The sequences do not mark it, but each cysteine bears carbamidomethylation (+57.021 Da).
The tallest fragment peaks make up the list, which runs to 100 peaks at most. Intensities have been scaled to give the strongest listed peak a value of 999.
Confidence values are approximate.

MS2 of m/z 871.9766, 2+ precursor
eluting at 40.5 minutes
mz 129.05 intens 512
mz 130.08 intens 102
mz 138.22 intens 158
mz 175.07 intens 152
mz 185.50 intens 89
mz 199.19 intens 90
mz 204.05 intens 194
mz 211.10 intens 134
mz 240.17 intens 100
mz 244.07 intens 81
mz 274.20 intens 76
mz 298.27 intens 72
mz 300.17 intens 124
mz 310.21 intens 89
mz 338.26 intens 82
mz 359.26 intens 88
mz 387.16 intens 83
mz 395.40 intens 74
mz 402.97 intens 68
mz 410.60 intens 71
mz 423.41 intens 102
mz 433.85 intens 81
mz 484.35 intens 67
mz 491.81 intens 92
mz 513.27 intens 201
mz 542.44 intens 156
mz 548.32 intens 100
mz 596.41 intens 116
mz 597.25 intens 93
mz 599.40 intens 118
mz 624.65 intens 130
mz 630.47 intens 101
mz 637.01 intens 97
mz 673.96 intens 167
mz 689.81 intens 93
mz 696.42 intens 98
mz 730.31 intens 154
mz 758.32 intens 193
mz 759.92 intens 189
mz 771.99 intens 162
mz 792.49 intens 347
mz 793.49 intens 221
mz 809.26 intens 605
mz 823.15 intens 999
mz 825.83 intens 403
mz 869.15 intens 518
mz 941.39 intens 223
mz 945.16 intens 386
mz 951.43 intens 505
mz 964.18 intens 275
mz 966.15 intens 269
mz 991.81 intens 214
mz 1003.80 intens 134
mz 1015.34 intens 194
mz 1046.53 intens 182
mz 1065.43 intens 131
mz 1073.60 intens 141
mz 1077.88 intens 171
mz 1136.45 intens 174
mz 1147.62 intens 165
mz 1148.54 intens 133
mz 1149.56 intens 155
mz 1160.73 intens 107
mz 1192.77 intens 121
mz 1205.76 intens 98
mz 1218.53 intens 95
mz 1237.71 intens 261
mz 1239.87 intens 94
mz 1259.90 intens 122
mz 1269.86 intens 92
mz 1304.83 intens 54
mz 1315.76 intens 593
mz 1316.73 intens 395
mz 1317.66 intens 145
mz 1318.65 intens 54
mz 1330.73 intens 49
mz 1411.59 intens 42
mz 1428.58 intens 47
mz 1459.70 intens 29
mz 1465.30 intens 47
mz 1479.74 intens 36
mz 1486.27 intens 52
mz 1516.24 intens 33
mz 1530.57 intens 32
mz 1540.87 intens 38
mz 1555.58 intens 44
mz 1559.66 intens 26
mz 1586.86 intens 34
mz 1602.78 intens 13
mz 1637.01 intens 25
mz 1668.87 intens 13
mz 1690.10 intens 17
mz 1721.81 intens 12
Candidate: LGEKPAPVPPPGEDALR
Estimated confidence: 90%
Monoisotopic mass: 1741.9363 Da | Precursor error: +1.4 ppm | Intensity explained: 22% | Backbone bonds with an ion: 9 of 16 | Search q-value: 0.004 | Protein: Synaptotagmin-7 (Syt7, A0A498WGM0) | Organism: Mus musculus | Precursor neutral mass: 1741.939 Da | Order taken from the database: L1-E3, P7-V8, G12-E13, A15-L16
Identified fragments:
y13	1315.76
y9	951.43
y13+i	1316.73
b8	792.49
b8+i	793.49
y11	1147.62
b11^2	542.44
y1	175.07
y11+i	1148.54
b3	300.17
b6	596.41
y12	1218.53
b13	1269.86
y3	359.26
a16	1540.87

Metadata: The material is from Mus musculus. Recorded for this sample: strain: Swiss; material: brain synaptic membrane fraction; time: postnatal day 15; extract: immunoprecipitation, on-bead tryptic digest. Peptides were generated by digestion with trypsin. Instrument: Orbitrap Fusion Lumos; fragmentation: HCD. Fragment tolerance: 0.5 m/z.